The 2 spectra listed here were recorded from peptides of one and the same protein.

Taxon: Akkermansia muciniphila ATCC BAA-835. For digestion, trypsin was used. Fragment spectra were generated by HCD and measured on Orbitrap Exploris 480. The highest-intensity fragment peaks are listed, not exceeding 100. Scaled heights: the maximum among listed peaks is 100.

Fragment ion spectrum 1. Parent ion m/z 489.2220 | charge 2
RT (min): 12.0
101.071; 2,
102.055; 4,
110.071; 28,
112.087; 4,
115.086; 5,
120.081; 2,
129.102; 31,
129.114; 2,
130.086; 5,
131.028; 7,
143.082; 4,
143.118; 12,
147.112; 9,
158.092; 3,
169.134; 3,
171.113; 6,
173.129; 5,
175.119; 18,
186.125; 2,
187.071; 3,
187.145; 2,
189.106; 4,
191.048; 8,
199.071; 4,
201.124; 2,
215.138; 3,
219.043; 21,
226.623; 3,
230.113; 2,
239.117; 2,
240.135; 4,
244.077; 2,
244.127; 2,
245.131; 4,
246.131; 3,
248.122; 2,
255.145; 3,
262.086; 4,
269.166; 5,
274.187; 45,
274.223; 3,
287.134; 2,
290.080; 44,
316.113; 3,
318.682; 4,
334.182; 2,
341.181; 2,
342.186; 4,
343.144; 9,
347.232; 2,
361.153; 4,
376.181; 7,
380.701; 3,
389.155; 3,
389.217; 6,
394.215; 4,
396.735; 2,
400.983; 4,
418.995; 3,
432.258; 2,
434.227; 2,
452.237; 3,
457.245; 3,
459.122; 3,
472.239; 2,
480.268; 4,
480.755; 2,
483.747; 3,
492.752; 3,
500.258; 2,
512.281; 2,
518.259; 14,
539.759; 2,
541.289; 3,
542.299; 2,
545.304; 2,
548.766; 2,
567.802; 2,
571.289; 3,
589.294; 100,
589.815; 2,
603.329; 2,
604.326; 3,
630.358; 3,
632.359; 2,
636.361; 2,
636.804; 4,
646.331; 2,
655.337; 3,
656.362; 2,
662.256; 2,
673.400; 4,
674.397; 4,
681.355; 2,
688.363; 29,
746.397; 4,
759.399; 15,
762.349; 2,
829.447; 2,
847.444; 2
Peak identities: 102.055 is imm. E; 112.087 is imm. R-17; 129.114 is imm. R; 143.118 is int AV-28; 158.092 is y1-17; 171.113 is int AV; 175.119 is y1; 187.071 is int DA; 191.048 is a2; 219.043 is b2; 262.086 is a3; 274.187 is y2; 290.080 is b3; 316.113 is int AED; 389.217 is y3; 518.259 is y4; 571.289 is y5-18; 589.294 is y5; 688.363 is y6; 759.399 is y7
Peptide matches: {"CDAVAEDVR": "99%"}

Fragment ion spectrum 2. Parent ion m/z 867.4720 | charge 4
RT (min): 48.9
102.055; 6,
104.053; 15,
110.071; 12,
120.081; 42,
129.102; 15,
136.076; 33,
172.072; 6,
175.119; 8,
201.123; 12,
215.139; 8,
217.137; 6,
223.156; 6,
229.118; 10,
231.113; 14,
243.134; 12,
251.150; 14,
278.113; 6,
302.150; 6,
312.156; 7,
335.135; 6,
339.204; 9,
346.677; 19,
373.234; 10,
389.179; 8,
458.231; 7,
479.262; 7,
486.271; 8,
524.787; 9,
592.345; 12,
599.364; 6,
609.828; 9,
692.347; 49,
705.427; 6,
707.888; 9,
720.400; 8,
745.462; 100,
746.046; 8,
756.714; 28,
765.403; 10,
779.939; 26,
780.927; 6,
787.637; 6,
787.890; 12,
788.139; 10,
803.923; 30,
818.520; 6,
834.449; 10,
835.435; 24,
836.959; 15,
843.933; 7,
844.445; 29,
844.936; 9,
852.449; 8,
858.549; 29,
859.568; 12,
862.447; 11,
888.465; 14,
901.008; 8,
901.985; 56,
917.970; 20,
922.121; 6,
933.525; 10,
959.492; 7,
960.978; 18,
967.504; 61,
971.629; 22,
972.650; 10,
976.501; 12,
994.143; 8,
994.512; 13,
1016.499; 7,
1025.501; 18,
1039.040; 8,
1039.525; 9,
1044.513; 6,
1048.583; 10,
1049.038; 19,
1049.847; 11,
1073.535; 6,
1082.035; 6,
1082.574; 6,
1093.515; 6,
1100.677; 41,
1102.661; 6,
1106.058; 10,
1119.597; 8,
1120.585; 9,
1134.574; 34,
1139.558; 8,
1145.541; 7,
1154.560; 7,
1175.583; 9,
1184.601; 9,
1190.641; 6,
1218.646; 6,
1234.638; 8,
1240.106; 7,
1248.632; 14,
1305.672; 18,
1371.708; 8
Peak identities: 102.055 is imm. E; 104.053 is imm. M; 110.071 is imm. H; 120.081 is imm. F; 129.102 is y1-18; 136.076 is imm. Y; 172.072 is int NG; 201.123 is int EV-28; 215.139 is int LE-28; 223.156 is a2; 229.118 is int EV; 243.134 is int LE; 251.150 is b2; 278.113 is int YN; 312.156 is int DPV; 335.135 is int YNG; 339.204 is int PLQ; 373.234 is y6^2; 479.262 is b4; 486.271 is int TRID; 592.345 is b5; 720.400 is b6; 745.462 is y6; 756.714 is b20^3; 803.923 is b14^2; 834.449 is b7; 843.933 is b15-17^2; 852.449 is b15^2; 858.549 is y7; 901.985 is b16^2; 933.525 is b8; 967.504 is b17^2; 971.629 is y8; 1049.038 is b18^2; 1100.677 is y9; 1106.058 is b19^2; 1134.574 is b20^2; 1175.583 is b21-17^2; 1240.106 is b22-17^2; 1248.632 is b22^2
Peptide matches: {"HLEVLQNVGMTRIDPVMYNGVEIIPLQFLK": "99%"}

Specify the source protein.
Saccharopine dehydrogenase (Amuc_0148, B2ULU8).

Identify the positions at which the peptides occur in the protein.
CDAVAEDVR (40-48), HLEVLQNVGMTRIDPVMYNGVEIIPLQFLK (261-290).

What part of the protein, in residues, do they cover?
10% (39 of 409 residues).